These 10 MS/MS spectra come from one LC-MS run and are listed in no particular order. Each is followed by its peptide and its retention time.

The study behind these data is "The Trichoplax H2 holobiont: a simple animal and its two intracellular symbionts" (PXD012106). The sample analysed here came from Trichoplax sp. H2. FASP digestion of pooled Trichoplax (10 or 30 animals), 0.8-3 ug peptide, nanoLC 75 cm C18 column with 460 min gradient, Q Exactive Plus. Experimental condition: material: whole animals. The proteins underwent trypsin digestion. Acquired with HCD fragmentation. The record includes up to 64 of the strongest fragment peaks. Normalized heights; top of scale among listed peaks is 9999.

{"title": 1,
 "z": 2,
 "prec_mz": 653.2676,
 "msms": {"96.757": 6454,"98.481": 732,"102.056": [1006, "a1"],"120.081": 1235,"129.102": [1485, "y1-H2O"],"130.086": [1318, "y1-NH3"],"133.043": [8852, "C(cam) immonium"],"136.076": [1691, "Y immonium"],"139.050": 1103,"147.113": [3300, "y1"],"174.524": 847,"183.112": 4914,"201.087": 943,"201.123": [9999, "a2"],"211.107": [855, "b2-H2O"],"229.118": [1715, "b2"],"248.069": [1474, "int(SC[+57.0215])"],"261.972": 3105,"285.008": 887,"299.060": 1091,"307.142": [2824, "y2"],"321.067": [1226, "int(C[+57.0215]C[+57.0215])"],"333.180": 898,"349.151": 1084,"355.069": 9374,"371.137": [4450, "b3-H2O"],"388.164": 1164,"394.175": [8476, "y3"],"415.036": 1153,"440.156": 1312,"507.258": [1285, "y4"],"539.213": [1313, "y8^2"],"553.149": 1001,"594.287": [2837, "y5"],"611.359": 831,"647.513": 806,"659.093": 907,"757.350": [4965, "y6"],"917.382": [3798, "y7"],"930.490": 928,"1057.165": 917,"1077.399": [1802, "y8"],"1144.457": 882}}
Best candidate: EVC[+57.0215]C[+57.0215]YSISC[+57.0215]K [confident, 99%]
Elution time: 87.0 minutes

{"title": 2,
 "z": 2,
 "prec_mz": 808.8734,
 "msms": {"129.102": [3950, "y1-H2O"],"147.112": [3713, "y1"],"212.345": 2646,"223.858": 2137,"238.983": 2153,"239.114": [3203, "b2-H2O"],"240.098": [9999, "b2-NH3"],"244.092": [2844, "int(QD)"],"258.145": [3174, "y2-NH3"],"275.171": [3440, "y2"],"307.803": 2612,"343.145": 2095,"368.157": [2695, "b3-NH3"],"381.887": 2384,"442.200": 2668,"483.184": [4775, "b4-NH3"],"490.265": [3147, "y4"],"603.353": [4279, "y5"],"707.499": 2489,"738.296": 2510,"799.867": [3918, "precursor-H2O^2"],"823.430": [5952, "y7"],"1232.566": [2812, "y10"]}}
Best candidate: QQQDFM[+15.9949]GYLSQQK [confident, 99%]
Elution time: 132.9 minutes

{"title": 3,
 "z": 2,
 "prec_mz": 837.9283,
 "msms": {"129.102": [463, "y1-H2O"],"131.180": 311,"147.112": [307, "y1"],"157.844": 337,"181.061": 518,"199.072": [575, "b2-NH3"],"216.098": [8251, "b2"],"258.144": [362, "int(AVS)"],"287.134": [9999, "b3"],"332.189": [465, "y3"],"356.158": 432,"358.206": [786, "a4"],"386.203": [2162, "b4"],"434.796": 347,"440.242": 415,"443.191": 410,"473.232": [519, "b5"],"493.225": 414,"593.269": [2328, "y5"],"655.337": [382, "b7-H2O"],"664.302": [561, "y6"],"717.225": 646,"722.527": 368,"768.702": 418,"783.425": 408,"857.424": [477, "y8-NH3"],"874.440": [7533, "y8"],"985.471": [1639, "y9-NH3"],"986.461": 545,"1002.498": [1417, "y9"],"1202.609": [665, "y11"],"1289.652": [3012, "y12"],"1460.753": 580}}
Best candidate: SQAVSSIQPLATC[+57.0215]NAK [confident, 99%]
Elution time: 131.8 minutes

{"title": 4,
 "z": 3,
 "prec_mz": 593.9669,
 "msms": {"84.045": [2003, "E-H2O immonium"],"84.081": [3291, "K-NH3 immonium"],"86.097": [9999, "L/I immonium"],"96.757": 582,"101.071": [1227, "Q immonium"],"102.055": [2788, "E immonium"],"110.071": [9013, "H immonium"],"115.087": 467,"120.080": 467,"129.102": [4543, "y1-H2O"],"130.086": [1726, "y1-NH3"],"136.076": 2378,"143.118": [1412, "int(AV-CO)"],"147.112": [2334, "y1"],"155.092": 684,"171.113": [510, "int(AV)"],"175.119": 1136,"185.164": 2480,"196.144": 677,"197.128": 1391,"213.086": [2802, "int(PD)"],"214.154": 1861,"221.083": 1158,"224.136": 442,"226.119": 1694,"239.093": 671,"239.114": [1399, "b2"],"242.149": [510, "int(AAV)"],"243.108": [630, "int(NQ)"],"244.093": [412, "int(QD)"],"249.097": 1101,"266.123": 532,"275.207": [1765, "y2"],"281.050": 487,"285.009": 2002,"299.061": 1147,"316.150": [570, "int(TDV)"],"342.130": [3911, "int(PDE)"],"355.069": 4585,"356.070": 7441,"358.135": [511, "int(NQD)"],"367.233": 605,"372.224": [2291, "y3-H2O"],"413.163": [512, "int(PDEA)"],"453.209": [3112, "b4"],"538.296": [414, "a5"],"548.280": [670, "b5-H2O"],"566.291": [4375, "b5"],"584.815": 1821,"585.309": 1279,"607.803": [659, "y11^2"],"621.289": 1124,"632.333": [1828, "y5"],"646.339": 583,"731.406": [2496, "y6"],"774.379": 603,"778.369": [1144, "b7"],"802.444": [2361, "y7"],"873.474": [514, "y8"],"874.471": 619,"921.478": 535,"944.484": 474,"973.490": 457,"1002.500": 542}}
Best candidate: HTDVIPDEAAVNQDKK [confident, 99%]
Elution time: 75.6 minutes

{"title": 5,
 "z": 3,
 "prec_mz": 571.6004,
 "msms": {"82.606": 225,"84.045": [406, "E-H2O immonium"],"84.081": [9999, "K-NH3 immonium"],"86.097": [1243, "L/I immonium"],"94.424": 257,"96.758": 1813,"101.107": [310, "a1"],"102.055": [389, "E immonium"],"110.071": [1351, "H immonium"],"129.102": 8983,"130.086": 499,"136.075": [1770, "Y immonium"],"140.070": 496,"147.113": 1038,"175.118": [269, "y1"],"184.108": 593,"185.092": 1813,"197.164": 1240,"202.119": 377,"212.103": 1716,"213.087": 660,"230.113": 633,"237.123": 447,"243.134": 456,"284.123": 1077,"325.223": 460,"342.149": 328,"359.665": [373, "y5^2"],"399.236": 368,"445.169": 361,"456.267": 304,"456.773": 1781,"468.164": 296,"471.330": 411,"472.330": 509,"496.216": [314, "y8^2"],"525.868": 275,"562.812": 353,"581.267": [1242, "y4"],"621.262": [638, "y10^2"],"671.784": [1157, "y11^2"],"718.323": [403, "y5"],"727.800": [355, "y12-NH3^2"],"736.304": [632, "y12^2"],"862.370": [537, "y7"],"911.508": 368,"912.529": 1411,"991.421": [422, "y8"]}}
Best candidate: KIETYSEGSHENYR [confident, 99%]
Elution time: 45.4 minutes

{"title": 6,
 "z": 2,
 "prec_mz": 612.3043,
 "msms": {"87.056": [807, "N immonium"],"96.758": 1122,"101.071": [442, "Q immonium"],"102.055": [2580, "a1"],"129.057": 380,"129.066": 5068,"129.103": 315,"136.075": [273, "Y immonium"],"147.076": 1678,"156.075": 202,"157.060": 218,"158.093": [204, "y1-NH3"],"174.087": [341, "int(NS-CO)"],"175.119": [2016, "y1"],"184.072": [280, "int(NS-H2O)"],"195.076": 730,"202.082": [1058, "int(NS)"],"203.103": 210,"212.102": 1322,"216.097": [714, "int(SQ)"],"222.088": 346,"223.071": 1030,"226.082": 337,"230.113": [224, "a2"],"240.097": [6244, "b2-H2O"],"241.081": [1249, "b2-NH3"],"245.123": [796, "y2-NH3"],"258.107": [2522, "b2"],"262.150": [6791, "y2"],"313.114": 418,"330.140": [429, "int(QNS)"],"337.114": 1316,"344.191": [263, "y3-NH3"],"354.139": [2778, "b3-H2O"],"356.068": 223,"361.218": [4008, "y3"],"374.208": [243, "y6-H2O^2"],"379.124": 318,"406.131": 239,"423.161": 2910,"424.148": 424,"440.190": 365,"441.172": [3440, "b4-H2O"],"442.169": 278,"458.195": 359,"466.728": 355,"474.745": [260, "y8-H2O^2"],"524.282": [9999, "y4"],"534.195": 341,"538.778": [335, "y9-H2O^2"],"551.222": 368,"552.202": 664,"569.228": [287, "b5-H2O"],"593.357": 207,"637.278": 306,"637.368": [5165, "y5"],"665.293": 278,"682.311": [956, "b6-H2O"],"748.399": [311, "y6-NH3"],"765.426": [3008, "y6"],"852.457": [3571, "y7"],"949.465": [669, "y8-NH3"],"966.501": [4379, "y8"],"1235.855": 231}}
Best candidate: EQNSQIYVSR [confident, 99%]
Elution time: 65.6 minutes

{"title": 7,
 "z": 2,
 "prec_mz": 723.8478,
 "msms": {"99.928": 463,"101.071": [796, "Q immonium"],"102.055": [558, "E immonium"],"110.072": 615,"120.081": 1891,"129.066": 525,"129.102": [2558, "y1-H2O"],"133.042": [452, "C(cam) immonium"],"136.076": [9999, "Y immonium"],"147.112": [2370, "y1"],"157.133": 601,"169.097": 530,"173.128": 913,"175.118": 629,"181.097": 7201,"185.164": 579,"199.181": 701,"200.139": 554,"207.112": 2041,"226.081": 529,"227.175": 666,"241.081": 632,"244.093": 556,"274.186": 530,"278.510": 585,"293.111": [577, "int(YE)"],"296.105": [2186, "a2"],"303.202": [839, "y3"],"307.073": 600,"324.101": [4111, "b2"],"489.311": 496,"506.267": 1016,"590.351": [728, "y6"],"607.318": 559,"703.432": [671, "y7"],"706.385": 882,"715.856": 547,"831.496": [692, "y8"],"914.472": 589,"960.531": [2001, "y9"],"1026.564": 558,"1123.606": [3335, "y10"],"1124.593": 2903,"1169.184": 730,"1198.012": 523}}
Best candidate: YC[+57.0215]YEQLTSVGVK [confident, 99%]
Elution time: 173.1 minutes

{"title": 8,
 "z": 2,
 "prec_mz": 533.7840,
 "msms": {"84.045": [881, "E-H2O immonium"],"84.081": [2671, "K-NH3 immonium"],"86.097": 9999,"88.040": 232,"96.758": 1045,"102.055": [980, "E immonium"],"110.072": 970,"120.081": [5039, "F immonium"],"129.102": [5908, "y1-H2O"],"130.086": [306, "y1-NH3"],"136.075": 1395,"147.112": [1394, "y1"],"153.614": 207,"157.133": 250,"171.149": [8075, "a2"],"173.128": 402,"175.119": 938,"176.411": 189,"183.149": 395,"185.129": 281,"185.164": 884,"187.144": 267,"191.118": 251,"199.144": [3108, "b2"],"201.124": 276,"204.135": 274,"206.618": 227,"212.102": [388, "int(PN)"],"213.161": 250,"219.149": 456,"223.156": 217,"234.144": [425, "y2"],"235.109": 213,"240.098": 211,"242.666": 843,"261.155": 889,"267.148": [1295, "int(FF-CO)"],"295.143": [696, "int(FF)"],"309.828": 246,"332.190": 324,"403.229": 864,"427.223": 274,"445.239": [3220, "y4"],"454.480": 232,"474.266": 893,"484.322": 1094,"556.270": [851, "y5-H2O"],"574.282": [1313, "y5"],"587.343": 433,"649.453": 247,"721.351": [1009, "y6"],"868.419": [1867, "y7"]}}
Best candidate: VVFFEPNSK [confident, 99%]
Elution time: 153.9 minutes

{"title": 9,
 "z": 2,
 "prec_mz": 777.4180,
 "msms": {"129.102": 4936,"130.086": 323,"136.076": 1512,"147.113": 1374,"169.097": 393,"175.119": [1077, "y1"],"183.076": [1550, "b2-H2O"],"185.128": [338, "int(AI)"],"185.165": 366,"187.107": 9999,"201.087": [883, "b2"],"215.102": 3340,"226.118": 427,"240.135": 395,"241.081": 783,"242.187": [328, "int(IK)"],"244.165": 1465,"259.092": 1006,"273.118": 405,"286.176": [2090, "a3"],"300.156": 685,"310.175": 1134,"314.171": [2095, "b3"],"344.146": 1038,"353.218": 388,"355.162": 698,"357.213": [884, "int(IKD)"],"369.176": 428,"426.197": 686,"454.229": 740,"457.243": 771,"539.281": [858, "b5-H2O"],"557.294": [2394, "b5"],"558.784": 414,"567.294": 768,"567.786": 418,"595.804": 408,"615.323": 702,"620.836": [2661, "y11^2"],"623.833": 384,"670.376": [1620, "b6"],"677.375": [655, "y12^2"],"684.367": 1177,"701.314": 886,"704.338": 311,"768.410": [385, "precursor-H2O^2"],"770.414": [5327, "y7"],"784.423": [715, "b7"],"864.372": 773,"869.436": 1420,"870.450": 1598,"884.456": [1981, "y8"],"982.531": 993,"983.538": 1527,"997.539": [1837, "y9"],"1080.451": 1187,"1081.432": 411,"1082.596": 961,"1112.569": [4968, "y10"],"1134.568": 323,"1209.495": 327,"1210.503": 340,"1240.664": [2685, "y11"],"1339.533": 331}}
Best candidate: [+42.0106]-SAIKDLNPNAEIAR [confident, 99%]
Likely also present: DVEETDYDEFYK (2+, m/z 776.82): y1 147.113, b2 215.102, y2 310.175, b3 344.146, y3 457.243, y5 701.314, y6 864.372, y8 1080.451, y9 1209.495
Elution time: 186.2 minutes

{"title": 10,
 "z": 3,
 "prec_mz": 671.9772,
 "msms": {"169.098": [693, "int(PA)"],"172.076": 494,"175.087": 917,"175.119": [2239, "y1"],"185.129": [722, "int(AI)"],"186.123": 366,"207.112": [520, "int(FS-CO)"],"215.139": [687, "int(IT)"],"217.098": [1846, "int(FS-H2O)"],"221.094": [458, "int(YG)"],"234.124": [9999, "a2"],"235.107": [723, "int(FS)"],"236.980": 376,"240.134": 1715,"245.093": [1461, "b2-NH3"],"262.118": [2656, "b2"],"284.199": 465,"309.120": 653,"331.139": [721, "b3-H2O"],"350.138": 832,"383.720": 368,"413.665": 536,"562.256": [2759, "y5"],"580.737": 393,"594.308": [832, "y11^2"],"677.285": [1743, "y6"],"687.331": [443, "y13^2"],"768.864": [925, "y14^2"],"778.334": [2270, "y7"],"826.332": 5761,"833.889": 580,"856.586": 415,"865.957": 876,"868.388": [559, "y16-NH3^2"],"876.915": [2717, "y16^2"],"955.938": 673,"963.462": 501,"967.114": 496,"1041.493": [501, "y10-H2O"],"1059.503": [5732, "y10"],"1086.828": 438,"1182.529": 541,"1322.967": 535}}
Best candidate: NFSEYGEKPAITDANSDR [confident, 99%]
Elution time: 116.1 minutes